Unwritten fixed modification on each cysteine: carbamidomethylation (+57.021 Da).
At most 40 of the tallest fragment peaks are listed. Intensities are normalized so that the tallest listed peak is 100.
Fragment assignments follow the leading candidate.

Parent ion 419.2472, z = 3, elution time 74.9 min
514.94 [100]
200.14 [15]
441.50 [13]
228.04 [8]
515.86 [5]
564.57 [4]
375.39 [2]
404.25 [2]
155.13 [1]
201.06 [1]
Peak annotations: a(2) (200.14); y(9)++ (514.94); y(10)++ (564.57)
Potential peptides: {"KVDEAEIKPVK": 0.60, "other": 0.40}
Observed mass: 1254.720 Da

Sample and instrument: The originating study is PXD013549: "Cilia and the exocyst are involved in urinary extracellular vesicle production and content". Origin (species): Canis lupus familiaris. Recorded for this sample: strain: MDCK; material: extracellular vesicles from conditioned medium; medium: MEM with 5% exosome-depleted FBS; extract: ultracentrifugation pellet, tryptic digest. The peptides result from digestion with trypsin. Mass spectrometer: LTQ Orbitrap Elite. Low-resolution MS/MS; allow 0.5 m/z on fragment masses.